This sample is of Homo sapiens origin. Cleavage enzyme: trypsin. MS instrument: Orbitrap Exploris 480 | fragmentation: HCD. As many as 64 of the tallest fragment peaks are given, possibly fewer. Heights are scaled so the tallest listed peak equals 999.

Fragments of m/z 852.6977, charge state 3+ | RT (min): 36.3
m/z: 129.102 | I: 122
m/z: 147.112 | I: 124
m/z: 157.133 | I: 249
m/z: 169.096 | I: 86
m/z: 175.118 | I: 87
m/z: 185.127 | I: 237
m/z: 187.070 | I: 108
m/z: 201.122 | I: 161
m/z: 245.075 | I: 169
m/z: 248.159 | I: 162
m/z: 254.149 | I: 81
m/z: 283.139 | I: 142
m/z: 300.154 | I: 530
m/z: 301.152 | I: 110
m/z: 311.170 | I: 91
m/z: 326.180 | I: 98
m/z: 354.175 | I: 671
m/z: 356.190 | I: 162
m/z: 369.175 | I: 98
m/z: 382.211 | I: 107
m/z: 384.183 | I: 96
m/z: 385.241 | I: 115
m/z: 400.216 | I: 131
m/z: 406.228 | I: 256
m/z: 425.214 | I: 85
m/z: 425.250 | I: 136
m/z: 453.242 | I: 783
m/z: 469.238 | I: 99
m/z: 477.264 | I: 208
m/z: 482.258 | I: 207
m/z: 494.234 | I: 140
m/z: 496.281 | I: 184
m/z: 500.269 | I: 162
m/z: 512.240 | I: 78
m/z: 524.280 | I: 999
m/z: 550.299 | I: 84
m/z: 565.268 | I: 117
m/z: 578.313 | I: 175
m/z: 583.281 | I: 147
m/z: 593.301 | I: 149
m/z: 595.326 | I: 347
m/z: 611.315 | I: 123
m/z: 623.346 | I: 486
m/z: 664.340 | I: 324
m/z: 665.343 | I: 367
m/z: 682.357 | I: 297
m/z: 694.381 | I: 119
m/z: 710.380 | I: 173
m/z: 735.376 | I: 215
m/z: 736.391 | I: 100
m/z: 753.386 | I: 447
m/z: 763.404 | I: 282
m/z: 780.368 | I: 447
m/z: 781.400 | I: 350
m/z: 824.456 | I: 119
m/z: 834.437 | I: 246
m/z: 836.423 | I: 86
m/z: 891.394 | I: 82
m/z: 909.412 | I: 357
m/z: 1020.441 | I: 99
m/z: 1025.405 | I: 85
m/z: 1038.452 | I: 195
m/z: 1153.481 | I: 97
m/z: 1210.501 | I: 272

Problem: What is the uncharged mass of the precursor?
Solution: 2555.071 Da, from (m/z − 1.00728) × 3.

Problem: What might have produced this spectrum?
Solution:
* ALDISLSSGEEDEGDEEDSTAGTTK: 99%

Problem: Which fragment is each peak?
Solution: y1-H2O = 129.102; y1 = 147.112; a2 = 157.133; b2 = 185.127; y2 = 248.159; b3 = 300.154; y4 = 406.228; y5 = 477.264; b5-H2O = 482.258; b5 = 500.269; y6 = 578.313; y7 = 665.343; y8 = 780.368; y9-H2O = 891.394; y9 = 909.412; y10-H2O = 1020.441; y10 = 1038.452; y11 = 1153.481; y12 = 1210.501

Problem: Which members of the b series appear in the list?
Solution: b2, b3 and b5.